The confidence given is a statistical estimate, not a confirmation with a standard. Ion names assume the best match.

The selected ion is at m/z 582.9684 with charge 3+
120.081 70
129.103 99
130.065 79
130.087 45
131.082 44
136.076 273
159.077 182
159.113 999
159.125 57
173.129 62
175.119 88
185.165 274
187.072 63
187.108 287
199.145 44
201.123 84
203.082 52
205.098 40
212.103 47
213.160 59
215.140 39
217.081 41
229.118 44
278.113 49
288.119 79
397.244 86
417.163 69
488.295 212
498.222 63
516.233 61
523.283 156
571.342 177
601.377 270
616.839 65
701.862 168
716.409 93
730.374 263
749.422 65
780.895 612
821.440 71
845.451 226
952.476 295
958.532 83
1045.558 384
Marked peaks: 488.295 -> y5 | 601.377 -> y6 +L | 716.409 -> y7 +D | 845.451 -> y8 +E | 958.532 -> y9 +L | 1045.558 -> y10 +S | 523.283 -> y10 2+ | 701.862 -> y13 2+ +EEV | 730.374 -> y14 2+ +G | 780.895 -> y15 2+ +T | 187.108 -> b2 +SV | 129.103 -> y1-H2O | 130.087 -> y1-NH3 | 821.440 -> y16-H2O 2+ | 159.113 -> a2 | 131.082 -> internal-TG-CO | 159.077 -> internal-TG | 173.129 -> internal-VT-CO | 187.072 -> internal-GE | 201.123 -> internal-VT | 229.118 -> internal-EV | 288.119 -> internal-TGE | 417.163 -> internal-TGEE
Proposed peptide: SVTGEEVSLEDLGGARK 0.99
Mods: none; Formula: C72H123N21O29; Error: +2.2 ppm; Cleavages seen: 9 of 16; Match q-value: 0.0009; Neutral mass: 1745.883 Da; Stretches of unproven order: S1-V2, E5-V7, G13-K17

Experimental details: Proteins were subjected to digestion with trypsin. Instrument = Q Exactive; fragmentation = HCD.